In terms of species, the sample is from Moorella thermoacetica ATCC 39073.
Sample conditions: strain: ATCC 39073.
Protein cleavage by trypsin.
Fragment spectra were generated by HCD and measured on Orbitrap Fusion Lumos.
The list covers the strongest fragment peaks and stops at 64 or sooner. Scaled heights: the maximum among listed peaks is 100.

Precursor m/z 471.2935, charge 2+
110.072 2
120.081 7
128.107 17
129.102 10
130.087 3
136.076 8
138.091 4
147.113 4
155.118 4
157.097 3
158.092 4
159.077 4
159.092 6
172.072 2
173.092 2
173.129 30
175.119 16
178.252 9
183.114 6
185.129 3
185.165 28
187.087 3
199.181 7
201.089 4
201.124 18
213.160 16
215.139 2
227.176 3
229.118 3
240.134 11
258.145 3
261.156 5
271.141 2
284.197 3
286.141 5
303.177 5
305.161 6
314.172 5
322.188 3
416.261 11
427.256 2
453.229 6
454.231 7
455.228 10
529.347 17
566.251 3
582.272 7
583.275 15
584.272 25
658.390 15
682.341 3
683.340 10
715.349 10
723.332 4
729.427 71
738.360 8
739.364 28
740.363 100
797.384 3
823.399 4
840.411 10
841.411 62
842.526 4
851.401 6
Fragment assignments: {"175.119": "y1", "303.177": "y3", "416.261": "y4", "529.347": "y5", "658.390": "y6", "729.427": "y7", "213.160": "b2", "284.197": "b3", "158.092": "y1-17", "185.165": "a2", "314.172": "internal LAE", "427.256": "internal LAEL"}
Candidate: VLAELLAGR - very high, 99%
Modified residues: none
Monoisotopic mass: 940.5706 Da
Intensity explained: 27%
Bonds covered: 6 of 8
Neutral mass: 940.572 Da